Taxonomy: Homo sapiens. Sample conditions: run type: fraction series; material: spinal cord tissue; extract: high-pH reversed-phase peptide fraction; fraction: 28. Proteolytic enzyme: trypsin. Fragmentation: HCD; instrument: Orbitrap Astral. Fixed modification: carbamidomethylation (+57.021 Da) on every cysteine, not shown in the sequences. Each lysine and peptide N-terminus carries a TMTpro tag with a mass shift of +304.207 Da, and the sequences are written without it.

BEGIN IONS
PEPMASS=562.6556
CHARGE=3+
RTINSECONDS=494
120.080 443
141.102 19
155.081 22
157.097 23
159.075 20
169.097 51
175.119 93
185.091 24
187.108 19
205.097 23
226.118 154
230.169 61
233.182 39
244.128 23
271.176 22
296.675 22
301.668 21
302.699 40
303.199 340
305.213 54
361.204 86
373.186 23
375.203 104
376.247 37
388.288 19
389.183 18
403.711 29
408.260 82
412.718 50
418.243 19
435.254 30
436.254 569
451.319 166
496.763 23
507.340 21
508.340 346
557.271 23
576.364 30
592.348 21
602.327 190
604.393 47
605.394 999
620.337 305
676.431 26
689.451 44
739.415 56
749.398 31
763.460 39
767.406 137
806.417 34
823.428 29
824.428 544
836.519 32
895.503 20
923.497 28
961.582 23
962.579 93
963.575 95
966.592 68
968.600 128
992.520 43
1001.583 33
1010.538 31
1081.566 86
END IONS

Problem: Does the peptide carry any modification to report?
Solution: No, none.

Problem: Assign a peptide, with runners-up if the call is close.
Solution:
- MPSFGVSAPGK (99%)

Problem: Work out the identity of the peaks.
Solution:
120.080 → Imm-F
141.102 → AP-28 internal
155.081 → PG internal
157.097 → GV internal
159.075 → SA internal
169.097 → AP internal
185.091 → PS internal
187.108 → VS internal
205.097 → FG internal
226.118 → APG internal
244.128 → GVS internal
303.199 → y3(2+)
305.213 → whole tag
389.183 → PSFG internal
408.260 → a1
436.254 → b1
451.319 → y1
508.340 → y2
592.348 → a3
602.327 → b3-18
605.394 → y3
620.337 → b3
676.431 → y4
739.415 → a4
749.398 → b4-18
763.460 → y5
767.406 → b4
806.417 → b5-18
824.428 → b5
895.503 → a6
923.497 → b6
992.520 → b7-18
1010.538 → b7
1081.566 → b8

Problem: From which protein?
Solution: Protein AHNAK2 (AHNAK2, Q8IVF2), residues 840 to 850.

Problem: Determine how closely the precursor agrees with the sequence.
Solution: The theoretical m/z is 562.6562, which gives an error of -1.1 ppm.